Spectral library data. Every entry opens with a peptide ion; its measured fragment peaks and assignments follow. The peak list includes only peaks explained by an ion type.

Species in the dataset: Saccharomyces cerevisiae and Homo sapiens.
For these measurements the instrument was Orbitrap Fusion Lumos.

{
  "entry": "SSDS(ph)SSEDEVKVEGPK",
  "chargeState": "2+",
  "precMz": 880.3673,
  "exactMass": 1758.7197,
  "x": [244.17,272.09,301.19,359.12,430.23,446.15,529.30,652.32,657.39,686.83,735.82,744.34,756.46,777.25,787.86,788.36,831.38,871.36,885.50,1000.53,1005.36,1129.57,1216.60,1303.63,1361.56,1487.68],
  "height": [3,4,13,3,7,3,9,3,12,7,3,17,7,3,4,4,100,3,9,12,3,9,11,5,5,3],
  "annotation": ["y_2","b_3-H2O","y_3","b_4-H3PO4","y_4","b_5-H3PO4","y_5","y_12 2+","y_6","y_13-H3PO4 2+","y_13 2+","y_14-H3PO4 2+","y_7","b_8-H3PO4","y_15-H3PO4 2+","y_15-H3PO4 2+ M+1","parent-H3PO4 2+","parent-H2O 2+","y_8","y_9","b_10-H3PO4","y_10","y_11","y_12","b_13-H3PO4","y_14-H3PO4"]
}
Estimated confidence: confident

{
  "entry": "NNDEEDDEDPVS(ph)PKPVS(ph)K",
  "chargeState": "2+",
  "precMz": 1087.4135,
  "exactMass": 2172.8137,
  "x": [216.13,226.15,229.09,327.09,344.12,412.25,456.14,473.16,510.23,589.27,637.40,735.38,804.40,832.26,1000.52,1038.43,1058.31,1076.32,1098.50,1272.46,1341.46,1474.65,1566.63],
  "height": [24,16,22,21,24,100,17,26,44,27,46,23,18,21,99,74,17,63,29,19,21,22,23],
  "annotation": ["y_2-H3PO4","int(PK)","b_2","b_3-NH3","b_3","y_4-H3PO4","b_4-NH3","b_4","y_4","int(PVS(ph)PK)","y_6-H3PO4","y_6","y_7-H3PO4","b_7","y_9-H3PO4","parent-H3PO4 2+","b_9-H2O","b_9","y_9","b_11","b_12-H3PO4","y_13-H3PO4","b_14-H3PO4"]
}
Estimated confidence: confident

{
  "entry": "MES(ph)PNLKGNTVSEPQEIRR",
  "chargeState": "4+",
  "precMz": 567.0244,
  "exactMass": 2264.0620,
  "x": [175.12,233.10,261.09,399.73,428.09,507.77,607.84,613.34,613.67,664.85,684.86,693.36,813.95,814.45],
  "height": [16,34,26,42,20,79,24,61,79,21,15,100,17,26],
  "annotation": ["y_1","a_2","b_2","y_6 2+","b_3","y_8 2+","y_10 2+","y_16 3+","y_16 3+ M+1","y_11 2+","y_12-NH3 2+","y_12 2+","y_14 2+","y_14 2+ M+1"]
}
Estimated confidence: confident